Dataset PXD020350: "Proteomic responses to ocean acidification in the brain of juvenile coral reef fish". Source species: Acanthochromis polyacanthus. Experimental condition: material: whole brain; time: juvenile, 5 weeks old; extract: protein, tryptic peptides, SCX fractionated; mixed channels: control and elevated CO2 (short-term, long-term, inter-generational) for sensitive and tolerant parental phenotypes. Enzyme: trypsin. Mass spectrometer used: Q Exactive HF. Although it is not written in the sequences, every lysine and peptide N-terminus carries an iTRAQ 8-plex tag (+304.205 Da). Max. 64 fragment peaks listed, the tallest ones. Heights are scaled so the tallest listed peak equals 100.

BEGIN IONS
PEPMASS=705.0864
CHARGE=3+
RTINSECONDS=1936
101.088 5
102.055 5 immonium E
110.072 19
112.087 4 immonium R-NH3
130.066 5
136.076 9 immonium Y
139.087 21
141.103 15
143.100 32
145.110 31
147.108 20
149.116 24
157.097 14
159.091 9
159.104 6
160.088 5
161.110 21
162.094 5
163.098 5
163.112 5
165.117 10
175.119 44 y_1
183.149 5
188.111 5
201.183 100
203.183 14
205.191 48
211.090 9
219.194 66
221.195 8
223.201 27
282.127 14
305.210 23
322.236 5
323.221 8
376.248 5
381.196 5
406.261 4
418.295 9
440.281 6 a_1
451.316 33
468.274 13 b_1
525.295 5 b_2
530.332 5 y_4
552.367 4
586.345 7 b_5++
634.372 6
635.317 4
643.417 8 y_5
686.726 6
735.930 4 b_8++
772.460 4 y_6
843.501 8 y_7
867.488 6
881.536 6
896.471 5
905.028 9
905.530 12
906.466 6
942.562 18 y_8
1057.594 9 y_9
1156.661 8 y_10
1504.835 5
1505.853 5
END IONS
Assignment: YGKVDVAELLLER
Est. probability: 0.99
Explained intensity: 18%; Bonds covered: 10 of 12; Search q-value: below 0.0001; Protein: Ankyrin 1, erythrocytic b (ANK1, A0A3Q1FFC6); Organism: Acanthochromis polyacanthus; Measured neutral mass: 2112.237 Da; Order not fixed by the main ion series: L10-E12